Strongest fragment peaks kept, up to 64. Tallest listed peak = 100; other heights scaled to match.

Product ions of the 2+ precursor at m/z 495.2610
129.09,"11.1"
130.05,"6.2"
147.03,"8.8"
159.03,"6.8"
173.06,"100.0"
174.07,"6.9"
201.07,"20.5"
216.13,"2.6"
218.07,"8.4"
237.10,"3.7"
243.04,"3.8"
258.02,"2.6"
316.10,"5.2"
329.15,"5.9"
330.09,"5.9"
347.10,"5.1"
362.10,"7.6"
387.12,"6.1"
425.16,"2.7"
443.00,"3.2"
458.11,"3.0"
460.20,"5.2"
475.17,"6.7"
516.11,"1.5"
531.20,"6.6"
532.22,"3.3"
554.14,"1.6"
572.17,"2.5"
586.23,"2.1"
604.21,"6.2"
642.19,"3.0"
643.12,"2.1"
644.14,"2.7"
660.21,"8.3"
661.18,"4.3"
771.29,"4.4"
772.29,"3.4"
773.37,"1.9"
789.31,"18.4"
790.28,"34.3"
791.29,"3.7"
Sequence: SLEEALEAK (confident, 99%)
Modified residues: none
Calculated monoisotopic mass: 988.5077 Da
Mass error: -0.2 ppm
Share of listed intensity explained: 60%
Bond coverage: 7 of 8
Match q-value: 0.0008
Taxon: Xenopus laevis
Order not shown by the fragments: S1-L2
Identified fragments: 147.03: y1, 218.07: y2, 347.10: y3, 460.20: y4, 531.20: y5, 660.21: y6, 789.31: y7, 201.07: b2, 129.09: y1-H2O, 329.15: y3-H2O, 642.19: y6-H2O, 771.29: y7-H2O, 173.06: a2, 661.18: y6 13C

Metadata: Sample from Xenopus laevis. The sample: material: egg extract; extract: biotinylated H3.3 N-terminal tail peptide pull-down, streptavidin beads. The proteins had been digested by trypsin. Acquisition: HCD on Orbitrap Fusion. Expect fragment mass errors of up to 0.5 m/z.